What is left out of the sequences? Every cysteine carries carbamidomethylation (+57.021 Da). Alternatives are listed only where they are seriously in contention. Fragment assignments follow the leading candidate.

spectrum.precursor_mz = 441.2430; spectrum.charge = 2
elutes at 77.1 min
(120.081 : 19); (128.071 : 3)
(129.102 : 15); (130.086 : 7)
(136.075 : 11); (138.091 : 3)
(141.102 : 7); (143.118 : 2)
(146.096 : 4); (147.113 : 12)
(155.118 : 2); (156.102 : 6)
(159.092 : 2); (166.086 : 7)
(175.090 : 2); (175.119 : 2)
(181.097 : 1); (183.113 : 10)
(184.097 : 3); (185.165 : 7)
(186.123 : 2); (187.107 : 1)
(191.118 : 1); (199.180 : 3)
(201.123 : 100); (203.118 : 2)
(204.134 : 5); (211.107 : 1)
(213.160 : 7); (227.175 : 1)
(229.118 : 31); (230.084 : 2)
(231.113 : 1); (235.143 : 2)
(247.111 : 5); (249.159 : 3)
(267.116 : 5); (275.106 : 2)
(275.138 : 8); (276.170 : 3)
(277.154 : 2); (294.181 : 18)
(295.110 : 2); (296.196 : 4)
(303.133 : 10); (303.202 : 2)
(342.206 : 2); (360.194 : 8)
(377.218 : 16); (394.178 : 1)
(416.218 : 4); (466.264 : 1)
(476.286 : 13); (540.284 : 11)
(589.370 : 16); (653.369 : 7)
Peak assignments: 120.081 (F immonium) | 129.102 (y(1)-H2O) | 130.086 (y(1)-NH3) | 147.113 (y(1)) | 185.165 (internal LV-CO) | 199.180 (internal LL-CO) | 201.123 (a(2)) | 211.107 (b(2)-H2O) | 213.160 (internal LV) | 227.175 (internal LL) | 229.118 (b(2)) | 247.111 (internal VM[Oxidation]) | 267.116 (internal M[Oxidation]F-CO) | 276.170 (y(2)-H2O) | 277.154 (y(2)-NH3) | 294.181 (y(2)) | 295.110 (internal M[Oxidation]F) | 342.206 (b(3)) | 360.194 (internal LVM[Oxidation]) | 377.218 (y(3)-CH4SO) | 394.178 (internal VM[Oxidation]F) | 476.286 (y(4)-CH4SO) | 540.284 (y(4)) | 589.370 (y(5)-CH4SO) | 653.369 (y(5))
Peptide: DLLVM[Oxidation]FK
Conf.: high
Close rivals: n/a
PTMs: oxidation on M5
Molecular formula: C41H68N8O11S
Mass error: -1.6 ppm
Share of listed intensity explained: 73%
Bond coverage: 4 of 6
Protein: Fructose-bisphosphate aldolase class 1 (fda, Q73QV3)
Protein positions: 207-213
Taxon: Treponema denticola
Order not shown by the fragments: D1-L2, V4-M5

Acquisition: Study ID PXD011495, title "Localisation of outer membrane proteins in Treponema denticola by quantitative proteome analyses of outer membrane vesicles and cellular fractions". Sample: Treponema denticola ATCC 35405. Enzyme: trypsin. The instrument in this experiment was Q Exactive.